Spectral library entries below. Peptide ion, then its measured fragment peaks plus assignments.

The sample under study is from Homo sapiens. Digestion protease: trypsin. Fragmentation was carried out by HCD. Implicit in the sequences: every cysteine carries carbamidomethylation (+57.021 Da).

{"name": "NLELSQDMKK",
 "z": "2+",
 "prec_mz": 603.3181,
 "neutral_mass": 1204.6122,
 "mz": [101.072, 102.056, 110.072, 129.103, 130.087, 133.043, 136.077, 137.117, 138.092, 141.103, 147.113, 155.118, 183.113, 200.140, 201.126, 207.114, 211.109, 215.140, 228.135, 235.109, 235.146, 243.135, 260.142, 275.209, 298.142, 327.203, 331.126, 340.153, 342.114, 357.179, 369.188, 406.249, 426.344, 444.211, 462.165, 470.267, 475.786, 476.283, 480.744, 484.795, 489.750, 521.276, 541.369, 542.781, 546.296, 551.291, 555.243, 594.803, 597.997, 601.309, 632.305, 649.339, 716.332, 736.369, 769.476, 831.444, 832.409, 840.520, 849.453, 879.399, 960.491, 968.578, 978.492, 1101.555],
 "rel_int": [5, 8, 3, 12, 2, 2, 8, 2, 2, 2, 7, 10, 15, 100, 2, 7, 7, 4, 49, 2, 1, 4, 1, 5, 2, 7, 4, 4, 9, 19, 2, 7, 2, 2, 2, 2, 2, 5, 5, 1, 2, 4, 2, 1, 6, 8, 2, 6, 2, 8, 1, 2, 5, 29, 4, 2, 2, 8, 36, 23, 10, 4, 57, 6],
 "ion": ["Q immonium", "E immonium", "", "y1-H2O", "y1-NH3", "", "", "", "", "", "y1", "", "internal LS-H2O", "a2", "internal LS", "", "b2-NH3", "internal LE-CO", "b2", "", "", "internal LE", "internal MK", "y2", "", "", "internal SQD", "b3-NH3", "", "b3", "", "y3", "", "internal LSQD", "internal SQDM", "b4", "", "", "y8-H2O++", "", "y8++", "y4", "", "", "y9++", "", "", "parent-NH3++", "", "", "y5-NH3", "y5", "", "y6", "", "y7-H2O", "", "", "y7", "", "y8-H2O", "", "y8", ""]}
Estimated probability: 0.99